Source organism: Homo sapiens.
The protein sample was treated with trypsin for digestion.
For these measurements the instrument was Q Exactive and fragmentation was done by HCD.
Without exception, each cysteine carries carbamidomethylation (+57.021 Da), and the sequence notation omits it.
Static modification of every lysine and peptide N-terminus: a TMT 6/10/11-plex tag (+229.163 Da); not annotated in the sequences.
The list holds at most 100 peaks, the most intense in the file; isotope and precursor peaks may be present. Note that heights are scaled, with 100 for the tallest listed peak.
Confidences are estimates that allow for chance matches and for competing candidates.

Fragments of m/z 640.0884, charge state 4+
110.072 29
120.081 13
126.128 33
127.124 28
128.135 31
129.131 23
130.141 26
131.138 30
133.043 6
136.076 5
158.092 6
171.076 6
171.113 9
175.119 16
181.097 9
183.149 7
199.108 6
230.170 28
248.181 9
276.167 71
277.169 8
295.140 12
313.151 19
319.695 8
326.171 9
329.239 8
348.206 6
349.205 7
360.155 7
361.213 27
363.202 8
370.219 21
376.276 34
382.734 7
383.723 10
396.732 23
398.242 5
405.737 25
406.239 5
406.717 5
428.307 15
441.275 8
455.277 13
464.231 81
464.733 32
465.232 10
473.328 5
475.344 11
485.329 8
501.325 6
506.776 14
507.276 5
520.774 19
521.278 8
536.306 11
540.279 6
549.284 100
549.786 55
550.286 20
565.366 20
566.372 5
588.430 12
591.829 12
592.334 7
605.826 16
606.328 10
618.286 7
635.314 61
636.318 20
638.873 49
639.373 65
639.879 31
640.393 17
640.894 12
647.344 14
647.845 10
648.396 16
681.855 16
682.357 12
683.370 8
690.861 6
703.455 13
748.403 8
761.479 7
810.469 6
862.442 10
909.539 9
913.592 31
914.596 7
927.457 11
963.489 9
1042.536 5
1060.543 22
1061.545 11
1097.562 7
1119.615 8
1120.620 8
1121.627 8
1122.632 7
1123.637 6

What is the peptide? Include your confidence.
1) VVHCSDLGLTSVPTNIPFDTR | very high, 99%

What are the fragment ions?
- y1, 175.119
- y2, 276.167
- y5, 635.314
- y6, 748.403
- y7, 862.442
- y8, 963.489
- y9, 1060.543
- b1, 329.239
- b2, 428.307
- b3, 565.366
- b4++, 363.202
- b5++, 406.717
- b6, 927.457
- b6++, 464.231
- b7++, 520.774
- b8, 1097.562
- b8++, 549.284
- b9++, 605.826
- y1-NH3, 158.092
- y5-NH3, 618.286
- y9-H2O, 1042.536
- b8-H2O++, 540.279
- b10-H2O++, 647.344
- b11-H2O++, 690.861
- int. LG, 171.113
- int. PT-H2O, 181.097
- int. PT, 199.108
- int. PTN-H2O, 295.140
- int. PTN, 313.151
- int. PFD, 360.155
- imm(H), 110.072
- imm(F), 120.081
- imm(C(cam)), 133.043
- cleaved tag, 230.170
- tag reporter, 126.128
- tag reporter, 127.124
- tag reporter, 128.135
- tag reporter, 129.131
- tag reporter, 130.141
- tag reporter, 131.138
- y2 isotope, 277.169
- b6++ isotope, 464.733
- b6++ 2nd isotope, 465.232
- b7++ isotope, 521.278
- b8++ isotope, 549.786
- b8++ 2nd isotope, 550.286
- b3 isotope, 566.372
- b9++ isotope, 606.328
- y5 isotope, 636.318
- b10-H2O++ isotope, 647.845
- y9 isotope, 1061.545

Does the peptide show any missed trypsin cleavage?
No.

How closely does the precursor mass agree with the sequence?
The m/z should be 640.0875 in theory, so the error is +1.4 ppm.